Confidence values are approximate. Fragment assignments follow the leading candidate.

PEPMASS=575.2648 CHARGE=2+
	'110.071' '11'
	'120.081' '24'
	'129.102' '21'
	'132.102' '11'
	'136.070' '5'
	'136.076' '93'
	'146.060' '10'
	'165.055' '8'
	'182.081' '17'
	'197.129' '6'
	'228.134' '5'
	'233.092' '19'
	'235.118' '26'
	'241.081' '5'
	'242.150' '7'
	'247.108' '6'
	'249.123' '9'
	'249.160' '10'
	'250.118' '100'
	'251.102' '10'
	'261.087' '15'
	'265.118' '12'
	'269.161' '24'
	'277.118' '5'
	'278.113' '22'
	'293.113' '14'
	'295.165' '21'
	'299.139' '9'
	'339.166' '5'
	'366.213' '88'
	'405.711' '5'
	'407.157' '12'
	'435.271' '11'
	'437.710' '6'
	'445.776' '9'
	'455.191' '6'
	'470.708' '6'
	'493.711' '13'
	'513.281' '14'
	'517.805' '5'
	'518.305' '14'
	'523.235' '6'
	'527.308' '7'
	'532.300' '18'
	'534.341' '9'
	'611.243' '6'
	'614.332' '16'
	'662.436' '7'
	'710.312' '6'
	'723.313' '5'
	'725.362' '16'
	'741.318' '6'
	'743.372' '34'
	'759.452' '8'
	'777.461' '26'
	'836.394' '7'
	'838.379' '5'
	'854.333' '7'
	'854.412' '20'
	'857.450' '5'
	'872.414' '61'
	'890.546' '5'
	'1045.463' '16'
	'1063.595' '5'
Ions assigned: y1 +I = 132.102 | y2 +H = 269.161 | y3 +P = 366.213 | y4 +F = 513.281 | y5 +T = 614.332 | y6 +E = 743.372 | y7 +E = 872.414 | b2 +NY = 278.113 | b3 +E = 407.157 | y6-H2O = 725.362 | b2-NH3 = 261.087 | a2 = 250.118 | internal PH = 235.118 | internal TF = 249.123 | internal YE-CO = 265.118 | internal YE = 293.113 | H immonium = 110.071 | F immonium = 120.081 | Y immonium = 136.076
Possible sequences:
1) NYEETFPHI, confident, 99%
Mods: none; Theoretical neutral mass: 1148.5138 Da; Mass error: +1.1 ppm; Matched intensity: 59%; Bonds covered: 7 of 8; Protein match: Mucin-6 (MUC6, Q6W4X9)

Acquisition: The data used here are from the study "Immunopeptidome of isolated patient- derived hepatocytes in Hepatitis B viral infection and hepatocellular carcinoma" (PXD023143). Species sampled: Homo sapiens. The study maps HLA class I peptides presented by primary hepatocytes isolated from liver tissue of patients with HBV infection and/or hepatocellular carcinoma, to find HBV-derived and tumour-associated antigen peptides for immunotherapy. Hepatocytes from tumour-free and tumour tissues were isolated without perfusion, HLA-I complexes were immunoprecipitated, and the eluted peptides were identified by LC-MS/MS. Conditions of this sample: extract: HLA-I bound peptides (immunoprecipitation). Take into account that no protease digestion was applied to these peptides. The instrument was Orbitrap Fusion Lumos, and the fragmentation method was HCD.